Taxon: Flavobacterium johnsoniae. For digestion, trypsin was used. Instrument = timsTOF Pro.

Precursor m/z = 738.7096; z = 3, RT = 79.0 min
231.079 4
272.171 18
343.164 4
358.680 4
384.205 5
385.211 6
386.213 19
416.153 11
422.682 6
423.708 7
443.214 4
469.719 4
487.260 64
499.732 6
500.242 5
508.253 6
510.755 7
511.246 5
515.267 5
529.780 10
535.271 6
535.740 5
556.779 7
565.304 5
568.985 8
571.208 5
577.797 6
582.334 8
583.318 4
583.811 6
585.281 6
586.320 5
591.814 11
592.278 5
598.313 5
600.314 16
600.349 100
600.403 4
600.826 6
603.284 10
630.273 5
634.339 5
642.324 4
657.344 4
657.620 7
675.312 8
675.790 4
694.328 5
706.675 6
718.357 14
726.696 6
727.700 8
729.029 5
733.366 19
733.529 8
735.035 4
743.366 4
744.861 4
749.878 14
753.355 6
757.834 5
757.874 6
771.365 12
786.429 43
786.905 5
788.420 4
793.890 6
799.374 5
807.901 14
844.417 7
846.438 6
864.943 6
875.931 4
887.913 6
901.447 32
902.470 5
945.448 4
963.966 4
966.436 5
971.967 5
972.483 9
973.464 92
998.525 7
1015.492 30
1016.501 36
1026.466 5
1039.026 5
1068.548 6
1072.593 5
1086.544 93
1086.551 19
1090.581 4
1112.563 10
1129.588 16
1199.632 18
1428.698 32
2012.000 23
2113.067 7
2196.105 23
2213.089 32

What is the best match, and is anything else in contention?
* TTEDRIQELINDWITNPR, very strong

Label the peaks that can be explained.
y2 = 272.171 | internal IND = 343.164 | b6++ = 358.680 | y3 = 386.213 | y4 = 487.260 | y8-NH3++ = 499.732 | y8++ = 508.253 | b9-NH3++ = 535.271 | y5-H2O = 582.334 | y5-NH3 = 583.318 | b10-NH3++ = 591.814 | b10++ = 600.314 | y5 = 600.349 | b5 = 603.284 | b11++ = 657.344 | y12++ = 749.878 | y6 = 786.429 | b13-NH3++ = 799.374 | b13++ = 807.901 | b7 = 844.417 | y7 = 901.447 | b16++ = 971.967 | b8 = 973.464 | y8 = 1015.492 | y8 M+1 = 1016.501 | b9-H2O = 1068.548 | b9 = 1086.544 | b10 = 1199.632 | b12 = 1428.698 | y16 = 2012.000 | y17 = 2113.067

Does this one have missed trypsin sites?
1 missed, following R5.

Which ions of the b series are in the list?
b5, b6, b7, b8, b9, b10, b11, b12, b13 and b16.